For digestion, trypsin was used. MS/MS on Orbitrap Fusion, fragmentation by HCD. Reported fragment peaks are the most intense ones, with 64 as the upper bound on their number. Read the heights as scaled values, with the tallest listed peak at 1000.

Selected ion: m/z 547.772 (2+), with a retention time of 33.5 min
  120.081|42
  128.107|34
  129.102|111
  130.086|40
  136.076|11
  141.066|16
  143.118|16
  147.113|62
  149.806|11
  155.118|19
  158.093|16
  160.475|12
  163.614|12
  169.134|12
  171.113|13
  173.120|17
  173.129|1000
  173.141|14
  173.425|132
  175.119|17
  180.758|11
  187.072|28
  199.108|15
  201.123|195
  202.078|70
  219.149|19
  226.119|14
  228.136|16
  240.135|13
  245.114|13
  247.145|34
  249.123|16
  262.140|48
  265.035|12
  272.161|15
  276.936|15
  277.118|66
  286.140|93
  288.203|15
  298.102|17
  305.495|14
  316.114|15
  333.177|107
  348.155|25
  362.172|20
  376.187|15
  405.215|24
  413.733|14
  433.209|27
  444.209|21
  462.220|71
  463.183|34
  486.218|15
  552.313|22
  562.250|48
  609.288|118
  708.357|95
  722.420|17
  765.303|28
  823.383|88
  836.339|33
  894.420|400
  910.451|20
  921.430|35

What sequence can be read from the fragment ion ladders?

The precursor ion (m/z 547.772, charge 2+) has a neutral mass of 1093.529 Da.

y ladder as read from the C-terminus, with water plus a proton (19.018) as the base:
y1 147.113: +128.095 = K
y2 262.140: +115.027 = D
y3 333.177: +71.037 = A
y4 462.220: +129.043 = E
y5 609.288: +147.068 = F
y6 708.357: +99.069 = V
y7 823.383: +115.026 = D
y8 894.420: +71.037 = A
What remains between the final y ion and the whole peptide (MH+)? 200.12 = possibly L/I + S, or T + V

b ions, from the N-terminus, starting at a proton (1.007):
b2 201.123: +200.116 = possibly L/I + S, or T + V
b3 272.161: +71.038 = A

These singly charged ions give only part of the sequence: [gap 200.116]ADVFEADK.

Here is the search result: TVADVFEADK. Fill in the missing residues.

200.116: TV, 200.116 by calculation
Whole peptide: calculated 1093.529 Da, measured 1093.529.

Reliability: almost certain
Explained peaks: 173.129: a2; 894.420: y8; 201.123: b2; 609.288: y5; 129.102: y1-H2O; 333.177: y3; 708.357: y6; 286.140: int(VAD); 823.383: y7; 462.220: y4; 277.118: int(FE); 147.113: y1; 262.140: y2; 120.081: Imm-F; 130.086: y1-NH3; 463.183: int(FEAD); 247.145: int(VF); 187.072: int(AD); 433.209: int(ADVF); 348.155: int(FEA); 444.209: y4-H2O; 362.172: int(DVF); 219.149: int(VF-CO); 298.102: int(EAD-H2O); 143.118: int(VA-CO); 249.123: int(FE-CO); 376.187: int(VFE); 316.114: int(EAD); 272.161: b3; 245.114: y2-NH3; 171.113: int(VA)